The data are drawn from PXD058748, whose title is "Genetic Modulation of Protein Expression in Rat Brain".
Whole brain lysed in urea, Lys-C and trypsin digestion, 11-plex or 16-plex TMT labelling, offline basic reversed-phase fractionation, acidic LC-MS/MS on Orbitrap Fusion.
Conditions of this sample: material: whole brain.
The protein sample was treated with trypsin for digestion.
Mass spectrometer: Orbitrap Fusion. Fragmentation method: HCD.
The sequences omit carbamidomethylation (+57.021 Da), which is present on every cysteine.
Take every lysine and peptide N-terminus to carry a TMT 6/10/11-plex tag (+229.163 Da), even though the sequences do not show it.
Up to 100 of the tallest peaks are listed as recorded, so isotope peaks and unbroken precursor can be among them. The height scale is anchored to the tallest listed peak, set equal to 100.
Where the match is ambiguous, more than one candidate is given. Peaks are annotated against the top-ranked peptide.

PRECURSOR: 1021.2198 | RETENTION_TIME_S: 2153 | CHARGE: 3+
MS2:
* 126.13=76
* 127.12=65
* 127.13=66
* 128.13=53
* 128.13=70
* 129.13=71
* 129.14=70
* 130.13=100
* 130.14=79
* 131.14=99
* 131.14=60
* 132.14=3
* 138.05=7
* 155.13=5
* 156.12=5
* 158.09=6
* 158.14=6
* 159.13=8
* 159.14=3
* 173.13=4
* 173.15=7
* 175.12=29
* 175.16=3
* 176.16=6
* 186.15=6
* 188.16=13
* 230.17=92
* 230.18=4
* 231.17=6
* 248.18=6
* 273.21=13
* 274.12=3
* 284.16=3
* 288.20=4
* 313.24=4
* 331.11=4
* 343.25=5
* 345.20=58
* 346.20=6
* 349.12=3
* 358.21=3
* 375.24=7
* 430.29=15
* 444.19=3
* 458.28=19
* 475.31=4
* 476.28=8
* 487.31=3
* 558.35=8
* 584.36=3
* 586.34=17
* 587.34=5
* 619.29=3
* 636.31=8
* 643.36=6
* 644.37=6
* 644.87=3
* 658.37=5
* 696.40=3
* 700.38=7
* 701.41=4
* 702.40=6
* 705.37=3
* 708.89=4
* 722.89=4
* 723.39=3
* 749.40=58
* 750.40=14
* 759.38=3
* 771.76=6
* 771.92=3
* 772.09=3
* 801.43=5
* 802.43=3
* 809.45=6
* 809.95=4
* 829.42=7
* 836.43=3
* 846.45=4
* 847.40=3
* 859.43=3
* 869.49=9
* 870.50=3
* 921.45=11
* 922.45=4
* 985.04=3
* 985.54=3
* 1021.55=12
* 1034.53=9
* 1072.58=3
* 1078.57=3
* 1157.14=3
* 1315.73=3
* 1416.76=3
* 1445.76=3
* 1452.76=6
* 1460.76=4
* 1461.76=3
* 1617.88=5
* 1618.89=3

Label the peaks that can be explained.
175.12,y1 +R
288.20,y2 +L
375.24,y3 +S
476.28,y4 +T
636.31,y5 +C
749.40,y6 +I
921.45,y8 +GD
1034.53,y9 +L
696.40,y10++ +K
1617.88,y12 +PE
809.45,y12++
345.20,b1 +D
458.28,b2 +L
586.34,b3 +Q
643.36,b4 +G
700.38,b5 +G
829.42,b6 +E
1315.73,b8 +KE
658.37,b8++
722.89,b9++ +E
1157.14,b15++
158.09,y1-NH3
358.21,y3-NH3
619.29,y5-NH3
847.40,y7-NH3
430.29,a2
558.35,a3
801.43,a6
274.12,internal-IC
331.11,internal-CTS-H2O
349.12,internal-CTS
487.31,internal-EK
584.36,internal-PEK
869.49,internal-PEKLGD
230.17,tag ion
126.13,reporter
127.12,reporter
127.13,reporter
128.13,reporter
128.13,reporter
129.13,reporter
129.14,reporter
130.13,reporter
130.14,reporter
131.14,reporter
131.14,reporter
132.14,reporter M+1
231.17,tag ion M+1
346.20,b1 M+1
587.34,b3 M+1
723.39,b9++ M+1
750.40,y6 M+1
802.43,a6 M+1
809.95,y12++ M+1
870.50,internal-PEKLGD M+1
922.45,y8 M+1
1618.89,y12 M+1

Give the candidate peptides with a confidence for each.
DLQGGEKEEPEKLGDICTSLR - very strong, 99%

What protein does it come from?
Synaptotagmin-2 (Syt2, P29101), residues 262 to 282.